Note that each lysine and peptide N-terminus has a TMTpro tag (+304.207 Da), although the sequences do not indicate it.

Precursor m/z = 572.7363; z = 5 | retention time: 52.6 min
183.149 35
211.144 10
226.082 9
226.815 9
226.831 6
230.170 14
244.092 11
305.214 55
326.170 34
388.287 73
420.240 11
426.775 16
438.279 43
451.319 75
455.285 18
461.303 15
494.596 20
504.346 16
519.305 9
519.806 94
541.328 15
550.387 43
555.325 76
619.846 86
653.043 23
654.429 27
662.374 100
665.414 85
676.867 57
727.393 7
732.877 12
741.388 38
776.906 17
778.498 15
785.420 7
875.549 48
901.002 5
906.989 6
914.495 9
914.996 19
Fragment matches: 183.149: internal-PI-CO; 211.144: internal-PI; 226.082: internal-EN-H2O; 244.092: internal-EN; 305.214: intact tag; 326.170: internal-PID; 420.240: b1; 426.775: b2²⁺; 438.279: y5²⁺; 451.319: y1; 455.285: b3²⁺; 504.346: internal-AK; 519.806: b4²⁺; 541.328: y9³⁺; 550.387: y2; 555.325: b5²⁺; 619.846: b6²⁺; 654.429: y6²⁺; 662.374: b10³⁺; 665.414: y3; 676.867: b7²⁺; 732.877: b8-NH3²⁺; 741.388: b8²⁺; 776.906: b9²⁺; 778.498: y4; 875.549: y5
Call: DKGEAENEAKPIDVK (confident)
Mods: only the fixed ones
Molecular formula: C101[13C]28H215N23[15N]8O39
Mass error: -1.6 ppm
Share of listed intensity explained: 83%
Bonds covered: 14 of 14
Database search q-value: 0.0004
Stretches of unproven order: none

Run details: Cleavage enzyme: trypsin. Instrument of acquisition: Orbitrap Fusion Lumos.